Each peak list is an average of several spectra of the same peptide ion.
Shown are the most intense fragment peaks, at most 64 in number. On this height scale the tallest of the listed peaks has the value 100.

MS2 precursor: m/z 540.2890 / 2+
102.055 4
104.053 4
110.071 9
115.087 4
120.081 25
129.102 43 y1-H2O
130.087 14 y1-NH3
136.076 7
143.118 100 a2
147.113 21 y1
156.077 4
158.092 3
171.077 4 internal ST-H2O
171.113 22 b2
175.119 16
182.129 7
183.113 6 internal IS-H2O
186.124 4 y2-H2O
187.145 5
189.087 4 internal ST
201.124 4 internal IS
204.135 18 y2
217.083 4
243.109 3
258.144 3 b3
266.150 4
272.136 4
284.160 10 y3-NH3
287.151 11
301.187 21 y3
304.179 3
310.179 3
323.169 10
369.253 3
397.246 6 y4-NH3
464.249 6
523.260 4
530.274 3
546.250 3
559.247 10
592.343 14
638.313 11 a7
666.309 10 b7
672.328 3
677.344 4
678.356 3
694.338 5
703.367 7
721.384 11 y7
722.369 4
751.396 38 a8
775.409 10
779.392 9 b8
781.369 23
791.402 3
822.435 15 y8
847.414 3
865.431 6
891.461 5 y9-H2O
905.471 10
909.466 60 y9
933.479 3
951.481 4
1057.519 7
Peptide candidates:
  GISTEGVLPGK plus a sodium ion in place of a proton (+21.982 Da), site not determined [0.99]
Protein: L-serine dehydratase 2 (sdaB, P30744)

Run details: The sample originates from Escherichia coli. Dissociation method: HCD.